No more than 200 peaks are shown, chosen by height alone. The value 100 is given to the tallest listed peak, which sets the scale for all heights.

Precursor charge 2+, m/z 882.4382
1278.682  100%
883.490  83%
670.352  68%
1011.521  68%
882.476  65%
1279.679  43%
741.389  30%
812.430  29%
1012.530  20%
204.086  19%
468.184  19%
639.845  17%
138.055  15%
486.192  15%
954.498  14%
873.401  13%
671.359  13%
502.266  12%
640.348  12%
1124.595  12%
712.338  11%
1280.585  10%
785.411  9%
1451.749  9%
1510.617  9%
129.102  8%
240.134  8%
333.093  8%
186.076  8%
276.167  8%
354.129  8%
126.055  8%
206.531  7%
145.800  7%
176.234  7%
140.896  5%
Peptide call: AGGGAGDPGLGAAAAPAPETR
Confidence: good, 90%
Mods: none
Elemental formula: C73H118N24O27
Calculated mass: 1762.8598 Da
Mass error: +1.1 ppm
Bonds covered: 9 of 20
From protein: Ras-related protein Rab-32 (RAB32, Q13637)
Species: Homo sapiens
Stretches of unproven order: A1-D7, P8-G9, P16-A17, P18-E19, T20-R21
Fragment annotation: y2+ (276.17), y4+ (502.27), y6+ (670.35), y7+ (741.39), y8+ (812.43), y10+ (954.50), y11+ (1011.52), y12+ (1124.60), y14+ (1278.68), y14++ (639.85), b7+ (486.19), b7-H2O+ (468.18), internal-AAP (240.13), y14++ isotope (640.35), y6+ isotope (671.36), y11+ isotope (1012.53), y14+ isotope (1279.68)

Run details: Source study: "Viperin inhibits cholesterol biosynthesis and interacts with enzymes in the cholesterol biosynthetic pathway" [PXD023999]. Sample organism: Homo sapiens. Experimental condition: strain: HEK293T; material: cells; genotype: 3x-FLAG-viperin overexpression; treatment: anti-FLAG pull-down; extract: anti-FLAG immunoprecipitation. Proteolysis was carried out with trypsin. MS2 spectra: HCD, acquired on Orbitrap Fusion.